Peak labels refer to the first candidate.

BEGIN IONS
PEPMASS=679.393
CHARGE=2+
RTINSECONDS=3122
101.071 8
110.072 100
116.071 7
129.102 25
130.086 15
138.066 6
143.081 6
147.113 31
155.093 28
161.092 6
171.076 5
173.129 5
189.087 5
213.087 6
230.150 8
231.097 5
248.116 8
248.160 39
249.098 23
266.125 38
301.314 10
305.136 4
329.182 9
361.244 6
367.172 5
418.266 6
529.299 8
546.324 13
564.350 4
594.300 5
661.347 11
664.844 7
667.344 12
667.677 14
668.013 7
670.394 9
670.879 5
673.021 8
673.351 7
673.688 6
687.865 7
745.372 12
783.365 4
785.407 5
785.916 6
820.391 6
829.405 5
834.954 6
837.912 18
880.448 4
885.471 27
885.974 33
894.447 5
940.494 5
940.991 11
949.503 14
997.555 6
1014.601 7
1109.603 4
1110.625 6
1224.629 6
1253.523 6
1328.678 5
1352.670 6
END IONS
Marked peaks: 248.160 = y2; 147.113 = y1; 129.102 = y1-H2O; 130.086 = y1-NH3; 546.324 = y5; 670.394 = precursor-H2O++; 329.182 = internal NLT; 101.071 = imm(Q); 230.150 = y2-H2O; 529.299 = y5-NH3; 1014.601 = y9; 1110.625 = b10; 213.087 = b2-H2O; 361.244 = y3; 231.097 = b2; 670.879 = precursor-NH3++; 564.350 = y10++
What it could be:
- ETIQALRANLTK: 0.99
PTMs: none; Intensity explained: 27%; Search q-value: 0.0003; Protein: RAB11-binding protein RELCH (Relch, Q148V7); Protein's organism: Mus musculus; Observed mass: 1356.771 Da; Order taken from the database: E1-T2, Q4-R7, A8-N9
Likely also present: HQTVQLPREGLDDQGLTK/3 at m/z 679.02, with 266.125 = b2; 367.172 = b3; 418.266 = y4; 594.300 = b5; 661.347 = y6; 1328.678 = y12

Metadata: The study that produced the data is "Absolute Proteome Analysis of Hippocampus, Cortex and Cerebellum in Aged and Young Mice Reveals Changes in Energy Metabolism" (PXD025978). The sample material stems from Mus musculus. Conditions of this sample: strain: C57BL/10J; extract: SDS lysate, MED FASP LysC and trypsin digest. The protease used was trypsin. MS instrument: Q Exactive HF | fragmentation: HCD.